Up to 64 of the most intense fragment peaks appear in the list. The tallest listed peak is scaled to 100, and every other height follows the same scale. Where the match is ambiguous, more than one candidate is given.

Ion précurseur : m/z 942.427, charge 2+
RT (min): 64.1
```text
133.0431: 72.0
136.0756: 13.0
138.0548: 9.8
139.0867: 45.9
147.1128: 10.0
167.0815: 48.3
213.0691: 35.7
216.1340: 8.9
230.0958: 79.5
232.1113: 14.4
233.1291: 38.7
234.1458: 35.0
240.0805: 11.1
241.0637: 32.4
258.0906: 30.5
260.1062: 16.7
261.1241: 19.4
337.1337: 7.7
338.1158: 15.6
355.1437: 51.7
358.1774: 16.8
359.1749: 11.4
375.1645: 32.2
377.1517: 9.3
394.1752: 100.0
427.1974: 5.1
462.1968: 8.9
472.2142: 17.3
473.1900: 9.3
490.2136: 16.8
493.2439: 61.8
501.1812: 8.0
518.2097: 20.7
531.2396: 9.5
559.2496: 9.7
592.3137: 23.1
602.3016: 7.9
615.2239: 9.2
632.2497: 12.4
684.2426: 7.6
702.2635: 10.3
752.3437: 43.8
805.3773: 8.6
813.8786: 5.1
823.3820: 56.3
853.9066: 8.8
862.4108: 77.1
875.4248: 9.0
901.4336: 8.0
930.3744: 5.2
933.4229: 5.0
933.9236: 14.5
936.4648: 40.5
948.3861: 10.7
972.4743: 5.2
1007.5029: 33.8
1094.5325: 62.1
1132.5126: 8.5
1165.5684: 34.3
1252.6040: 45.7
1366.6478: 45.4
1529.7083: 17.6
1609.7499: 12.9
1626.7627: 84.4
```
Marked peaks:
a1	133.0431
immonium Y	136.0756
y1	147.1128
y2-H2O	216.1340
a2	230.0958
internal-C(+57.02)V-CO	232.1113
internal-PY-CO	233.1291
y2	234.1458
b2-H2O	240.0805
b2	258.0906
internal-C(+57.02)V	260.1062
internal-PY	261.1241
b3-H2O	337.1337
b3	355.1437
internal-PPY	358.1774
internal-C(+57.02)VV	359.1749
internal-PYN	375.1645
y3-NH3	377.1517
y3	394.1752
internal-PYNS	462.1968
a4	490.2136
y4	493.2439
b4	518.2097
internal-PPYNS	559.2496
y5	592.3137
b5-NH3	615.2239
b5	632.2497
y6	752.3437
y7-H2O	805.3773
y15^2	813.8786
y7	823.3820
y16^2	862.4108
b9-H2O	930.3744
prec-H2O^2	933.4229
y8	936.4648
b9	948.3861
y9	1007.5029
y10	1094.5325
b11	1132.5126
y11	1165.5684
y12	1252.6040
y13	1366.6478
y14	1529.7083
y15-NH3	1609.7499
y15	1626.7627
Peptide call: C(+57.02)PPYNSASALAC(+57.02)VVC(+57.02)SK
Confidence in the match: 99%
Elemental formula: C78H126N22O26S3 | Theoretical neutral mass: 1882.8376 Da | Intensity explained: 81% | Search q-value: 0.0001 | Measured neutral mass: 1882.839 Da | Order not fixed by the main ion series: none

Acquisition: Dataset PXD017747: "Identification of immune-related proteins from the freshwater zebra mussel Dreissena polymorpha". The biological material was derived from Dreissena polymorpha. The protease here was trypsin. Spectra from Q Exactive HF.